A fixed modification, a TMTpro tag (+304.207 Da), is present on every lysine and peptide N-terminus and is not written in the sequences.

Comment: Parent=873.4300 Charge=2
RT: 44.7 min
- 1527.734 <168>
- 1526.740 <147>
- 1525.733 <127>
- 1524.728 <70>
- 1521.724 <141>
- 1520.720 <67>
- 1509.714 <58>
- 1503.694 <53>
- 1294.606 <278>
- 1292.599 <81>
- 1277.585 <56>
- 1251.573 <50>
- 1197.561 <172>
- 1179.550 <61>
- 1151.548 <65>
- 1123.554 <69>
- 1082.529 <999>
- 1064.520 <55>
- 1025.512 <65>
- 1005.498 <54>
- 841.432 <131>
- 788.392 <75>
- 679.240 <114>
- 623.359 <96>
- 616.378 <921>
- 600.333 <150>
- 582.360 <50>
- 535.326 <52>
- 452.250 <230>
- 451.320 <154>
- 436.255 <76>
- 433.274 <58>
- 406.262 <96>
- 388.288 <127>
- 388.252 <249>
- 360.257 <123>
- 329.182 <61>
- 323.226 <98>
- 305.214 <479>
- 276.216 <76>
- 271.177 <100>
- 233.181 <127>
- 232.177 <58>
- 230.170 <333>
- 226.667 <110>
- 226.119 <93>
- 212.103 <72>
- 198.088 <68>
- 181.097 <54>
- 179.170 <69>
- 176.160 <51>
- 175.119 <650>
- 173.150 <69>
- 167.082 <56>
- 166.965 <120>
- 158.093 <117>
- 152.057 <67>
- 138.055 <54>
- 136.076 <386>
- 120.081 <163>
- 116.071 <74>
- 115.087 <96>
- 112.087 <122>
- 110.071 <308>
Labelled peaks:
  175.119 y1 +R
  616.378 y6
  1025.512 y9 +MYD
  1082.529 y10 +G
  1197.561 y11 +N(deam)
  1294.606 y12 +P
  452.250 b1 +M(ox)
  158.093 y1-NH3
  271.177 y2-NH3
  1064.520 y10-H2O
  1179.550 y11-H2O
  1277.585 y12-NH3
  600.333 b3-CH4SO
  788.392 b5-CH4SO
  841.432 prec-CH4SO++
  329.182 int(GSAL)
  679.240 int(PN(deam)GMYD)
  112.087 R-NH3 immonium
  136.076 Y immonium
  305.214 whole tag
Suggested sequence: M(ox)PN(deam)GMYDGSALIR
Assignment confidence: 99%
Lower-ranked matches: none found
Species: Homo sapiens

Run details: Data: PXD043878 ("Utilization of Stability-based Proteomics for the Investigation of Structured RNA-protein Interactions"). Sample species: Homo sapiens. Recorded for this sample: strain: LNCaP; material: nuclear lysate. Proteolytic enzyme: trypsin. The mass spectrometer used was Orbitrap Exploris 480, with HCD as the fragmentation method.